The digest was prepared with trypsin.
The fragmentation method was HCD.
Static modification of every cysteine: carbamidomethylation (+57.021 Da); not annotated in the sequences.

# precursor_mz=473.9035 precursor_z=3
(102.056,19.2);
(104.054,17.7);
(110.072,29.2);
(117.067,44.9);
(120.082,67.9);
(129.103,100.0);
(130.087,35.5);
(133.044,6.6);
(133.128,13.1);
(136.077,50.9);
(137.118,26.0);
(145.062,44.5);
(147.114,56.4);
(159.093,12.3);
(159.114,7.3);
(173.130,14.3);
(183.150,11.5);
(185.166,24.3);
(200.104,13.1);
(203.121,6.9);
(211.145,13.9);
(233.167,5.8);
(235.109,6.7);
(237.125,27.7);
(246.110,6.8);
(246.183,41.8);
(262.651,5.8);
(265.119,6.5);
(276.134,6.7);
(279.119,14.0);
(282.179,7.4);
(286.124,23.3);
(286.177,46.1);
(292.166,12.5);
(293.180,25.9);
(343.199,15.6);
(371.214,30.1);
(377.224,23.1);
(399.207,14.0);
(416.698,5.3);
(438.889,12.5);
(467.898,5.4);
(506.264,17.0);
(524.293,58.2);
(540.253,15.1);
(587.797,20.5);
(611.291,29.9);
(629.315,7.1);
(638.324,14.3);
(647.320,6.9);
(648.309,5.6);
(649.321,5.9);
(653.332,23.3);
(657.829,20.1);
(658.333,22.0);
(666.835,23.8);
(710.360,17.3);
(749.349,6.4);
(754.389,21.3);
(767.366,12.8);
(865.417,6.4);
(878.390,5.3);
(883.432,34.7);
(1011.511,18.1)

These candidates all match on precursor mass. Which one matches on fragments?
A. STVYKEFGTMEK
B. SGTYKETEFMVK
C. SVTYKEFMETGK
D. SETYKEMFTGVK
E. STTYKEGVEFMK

The answer is B. b and y ions with a match: 2 for A, 16 for B, 2 for C, 3 for D and 5 for E.

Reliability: 99%
Interpreted peaks:
- 147.114: y1
- 246.183: y2
- 377.224: y3
- 524.293: y4
- 262.651: y4^2
- 653.332: y5
- 754.389: y6
- 883.432: y7
- 1011.511: y8
- 506.264: y8^2
- 587.797: y9^2
- 638.324: y10^2
- 666.835: y11^2
- 145.062: b2
- 246.110: b3
- 767.366: b7
- 129.103: y1-H2O
- 130.087: y1-NH3
- 865.417: y7-H2O
- 629.315: y10-H2O^2
- 657.829: y11-H2O^2
- 648.309: b6-H2O
- 749.349: b7-H2O
- 878.390: b8-H2O
- 117.067: a2
- 467.898: prec-H2O^3
- 237.125: int. TY-CO
- 265.119: int. TY
- 279.119: int. FM
- 292.166: int. YK
- 102.056: Imm-E
- 104.054: Imm-M
- 120.082: Imm-F
- 136.077: Imm-Y
- 658.333: y11-H2O^2+i